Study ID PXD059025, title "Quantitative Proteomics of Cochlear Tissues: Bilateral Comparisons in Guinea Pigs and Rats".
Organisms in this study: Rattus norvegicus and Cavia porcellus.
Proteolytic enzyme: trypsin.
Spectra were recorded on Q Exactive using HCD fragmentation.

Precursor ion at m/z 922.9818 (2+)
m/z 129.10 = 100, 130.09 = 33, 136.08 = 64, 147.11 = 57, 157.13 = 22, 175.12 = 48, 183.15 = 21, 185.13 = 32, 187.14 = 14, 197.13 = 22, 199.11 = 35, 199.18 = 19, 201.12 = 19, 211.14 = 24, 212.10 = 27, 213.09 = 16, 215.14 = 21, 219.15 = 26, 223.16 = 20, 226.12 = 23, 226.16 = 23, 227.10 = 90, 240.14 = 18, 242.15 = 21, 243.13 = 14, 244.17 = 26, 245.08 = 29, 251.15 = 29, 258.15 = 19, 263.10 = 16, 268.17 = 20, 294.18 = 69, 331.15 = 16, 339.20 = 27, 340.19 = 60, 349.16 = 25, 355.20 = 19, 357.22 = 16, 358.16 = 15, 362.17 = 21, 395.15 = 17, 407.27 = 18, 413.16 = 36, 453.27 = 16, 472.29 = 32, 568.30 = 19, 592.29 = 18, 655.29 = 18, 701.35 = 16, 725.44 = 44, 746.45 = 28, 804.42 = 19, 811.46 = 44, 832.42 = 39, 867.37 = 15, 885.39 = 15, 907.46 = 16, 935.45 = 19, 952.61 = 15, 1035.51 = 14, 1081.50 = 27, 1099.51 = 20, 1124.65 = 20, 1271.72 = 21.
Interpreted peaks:
mz,ion
129.10,y1-H2O
130.09,y1-NH3
147.11,y1
212.10,b2-CH4SO
294.18,y2
340.19,int. PEL
349.16,b3-CH4SO
395.15,b3-H2O
407.27,y3
413.16,b3
453.27,int. PELI
655.29,b5
746.45,y6
867.37,b7-H2O
885.39,b7
1035.51,b9-CH4SO
1081.50,b9-H2O
1099.51,b9
First choice: M[+15.9949]QHLEETLTPELIFK
Confidence: 98%
Lower-ranked matches: n/a
PTMs: oxidation on M1 | Chemical formula: C83H133N19O26S | Mass error: +5.4 ppm | Share of listed intensity explained: 34% | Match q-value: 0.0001 | Order taken from the database: M1-H3, L4-E5, E6-T7, L8-T9, P10-L12